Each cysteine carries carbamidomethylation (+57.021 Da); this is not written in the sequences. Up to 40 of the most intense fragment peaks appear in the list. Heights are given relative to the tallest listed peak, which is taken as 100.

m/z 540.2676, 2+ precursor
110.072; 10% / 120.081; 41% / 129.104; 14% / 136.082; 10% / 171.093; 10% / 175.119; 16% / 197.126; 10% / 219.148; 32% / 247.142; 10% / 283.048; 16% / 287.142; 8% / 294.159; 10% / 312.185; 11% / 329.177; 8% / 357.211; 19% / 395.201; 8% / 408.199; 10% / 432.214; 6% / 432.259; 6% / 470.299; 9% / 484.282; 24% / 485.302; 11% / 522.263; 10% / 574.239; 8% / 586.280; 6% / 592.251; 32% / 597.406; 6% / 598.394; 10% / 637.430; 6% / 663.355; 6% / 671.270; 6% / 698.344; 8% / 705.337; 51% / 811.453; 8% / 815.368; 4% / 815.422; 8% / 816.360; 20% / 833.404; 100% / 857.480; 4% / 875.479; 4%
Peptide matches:
1) FVQLCQER: 0.99
Modifications: only the fixed ones
Chemical formula: C46H74N14O14S
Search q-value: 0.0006
Residues the ladder does not order: F1-V2, Q6-E7
Fragment annotation: 833.404: y6+, 705.337: y5+, 120.081: immonium F, 219.148: a2+, 592.251: y4+, 816.360: y6-NH3+, 175.119: y1+, 247.142: b2+, 408.199: y6-H2O++, 574.239: y4-H2O+, 432.214: y3+, 815.368: y6-H2O+

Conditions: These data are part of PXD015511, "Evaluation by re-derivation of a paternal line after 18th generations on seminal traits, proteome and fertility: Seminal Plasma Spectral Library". Organism(s): Oryctolagus cuniculus. Sample details: strain: paternal line R; material: seminal plasma; extract: 1D SDS-PAGE gel slices, in-gel trypsin digest. Enzymatic digestion was performed using trypsin. Which instrument? TripleTOF 5600.